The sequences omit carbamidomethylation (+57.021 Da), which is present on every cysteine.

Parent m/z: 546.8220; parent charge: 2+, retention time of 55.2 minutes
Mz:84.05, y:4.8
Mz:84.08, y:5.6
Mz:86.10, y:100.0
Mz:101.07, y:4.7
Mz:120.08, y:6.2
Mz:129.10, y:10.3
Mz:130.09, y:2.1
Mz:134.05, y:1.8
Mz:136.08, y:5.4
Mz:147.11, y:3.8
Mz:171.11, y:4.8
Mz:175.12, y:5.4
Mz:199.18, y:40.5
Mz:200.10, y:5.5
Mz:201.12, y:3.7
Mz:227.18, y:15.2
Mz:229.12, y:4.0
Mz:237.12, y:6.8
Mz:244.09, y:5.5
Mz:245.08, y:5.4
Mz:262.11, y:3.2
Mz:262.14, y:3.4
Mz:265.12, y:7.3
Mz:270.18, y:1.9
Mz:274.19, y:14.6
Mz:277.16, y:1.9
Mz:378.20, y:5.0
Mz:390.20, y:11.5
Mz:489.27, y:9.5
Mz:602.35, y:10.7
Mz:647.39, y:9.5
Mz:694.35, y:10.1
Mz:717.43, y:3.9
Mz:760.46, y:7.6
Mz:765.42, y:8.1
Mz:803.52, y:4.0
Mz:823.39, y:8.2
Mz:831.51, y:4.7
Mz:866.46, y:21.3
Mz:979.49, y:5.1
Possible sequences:
1) LLTYIVGADK, probability 90%
PTMs: none
Calculated monoisotopic mass: 1091.6227 Da
Matched intensity: 72%
Observed mass: 1091.629 Da
Fragment ions: immonium K-NH3 84.08, immonium L/I 86.10, y1-H2O+ 129.10, y1-NH3+ 130.09, immonium Y 136.08, y1+ 147.11, a2+ 199.18, b2+ 227.18, internal-TY-CO 237.12, internal-GAD 244.09, y2+ 262.14, internal-TY 265.12, internal-IVG 270.18, internal-YI 277.16, internal-LTY 378.20, y4+ 390.20, y5+ 489.27, y6+ 602.35, b7+ 760.46, y7+ 765.42, y8+ 866.46

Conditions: Biological source: Microbacterium sp. Protease: trypsin. Acquisition was done on Q Exactive HF.